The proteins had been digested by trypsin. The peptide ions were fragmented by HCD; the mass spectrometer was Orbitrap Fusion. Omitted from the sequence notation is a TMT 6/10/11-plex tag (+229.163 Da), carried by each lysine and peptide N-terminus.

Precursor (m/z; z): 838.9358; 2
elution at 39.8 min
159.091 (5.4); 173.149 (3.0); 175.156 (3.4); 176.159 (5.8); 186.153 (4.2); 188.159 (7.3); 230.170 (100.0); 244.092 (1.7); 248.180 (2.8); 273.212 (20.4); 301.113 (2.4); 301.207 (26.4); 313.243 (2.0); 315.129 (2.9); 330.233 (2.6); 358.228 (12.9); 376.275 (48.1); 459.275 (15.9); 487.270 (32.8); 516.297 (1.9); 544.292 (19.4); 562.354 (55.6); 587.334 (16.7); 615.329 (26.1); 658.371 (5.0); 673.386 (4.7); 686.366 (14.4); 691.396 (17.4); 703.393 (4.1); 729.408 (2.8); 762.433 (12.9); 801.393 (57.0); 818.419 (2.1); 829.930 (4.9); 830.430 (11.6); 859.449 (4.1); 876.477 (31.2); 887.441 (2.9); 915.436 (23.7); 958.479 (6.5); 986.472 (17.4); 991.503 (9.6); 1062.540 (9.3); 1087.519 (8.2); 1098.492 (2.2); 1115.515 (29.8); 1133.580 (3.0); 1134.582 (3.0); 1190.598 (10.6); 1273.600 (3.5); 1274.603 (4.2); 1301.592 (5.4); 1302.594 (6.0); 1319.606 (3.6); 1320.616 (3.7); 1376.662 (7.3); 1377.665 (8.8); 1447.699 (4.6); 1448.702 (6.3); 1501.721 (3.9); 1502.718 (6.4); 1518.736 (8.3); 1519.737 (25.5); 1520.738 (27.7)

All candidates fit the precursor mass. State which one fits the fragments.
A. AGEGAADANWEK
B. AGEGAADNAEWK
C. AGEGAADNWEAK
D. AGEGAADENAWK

The answer is B. Matching b and y ions: 17 for A, 21 for B, 17 for C and 17 for D.

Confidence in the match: 99%
Interpreted peaks:
230.170: tag ion
801.393: b7
562.354: y2
376.275: y1
487.270: b3
876.477: y5
1115.515: b10
301.207: b1
615.329: b5
915.436: b8
273.212: a1
544.292: b4
691.396: y3
986.472: b9
587.334: a5
459.275: a3
686.366: b6
358.228: b2
762.433: y4
1190.598: y9
991.503: y6
1062.540: y7
1377.665: y11 13C
1087.519: a10
1376.662: y11
958.479: a9
1302.594: b11 13C
1301.592: b11
159.091: immonium W
658.371: a6
829.930: parent-H2O^2+
673.386: y3-H2O
1274.603: a11 13C
859.449: y5-NH3
1273.600: a11
1134.582: y8 13C
1133.580: y8
887.441: a8
315.129: int(NAE)
330.233: a2
301.113: int(ADN)
1098.492: b10-NH3
516.297: a4
244.092: int(GEG)